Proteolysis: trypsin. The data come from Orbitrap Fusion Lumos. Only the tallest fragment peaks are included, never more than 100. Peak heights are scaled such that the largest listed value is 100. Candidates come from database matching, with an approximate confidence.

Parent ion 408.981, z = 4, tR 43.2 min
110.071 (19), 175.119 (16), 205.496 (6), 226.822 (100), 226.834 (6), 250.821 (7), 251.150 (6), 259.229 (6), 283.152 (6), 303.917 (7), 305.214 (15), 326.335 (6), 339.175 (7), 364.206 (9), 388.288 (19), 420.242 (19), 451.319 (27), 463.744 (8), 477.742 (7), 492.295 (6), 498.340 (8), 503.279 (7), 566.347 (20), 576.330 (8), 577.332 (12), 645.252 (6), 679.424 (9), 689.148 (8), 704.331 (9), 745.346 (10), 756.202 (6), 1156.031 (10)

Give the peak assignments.
451.319 is y1 +K(tmtpro), 566.347 is y2 +D, 679.424 is y3 +L, 420.242 is b1 +(tmtpro)-D, 704.331 is b3 +M(ox)H, 477.742 is b5²⁺ +IH, 503.279 is b2-CH4SO, 110.071 is immonium H, 305.214 is whole tag

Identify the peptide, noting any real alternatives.
(tmtpro)-DM(ox)HIHLDK(tmtpro)
P(correct): 99%

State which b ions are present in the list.
b1, b3 and b5.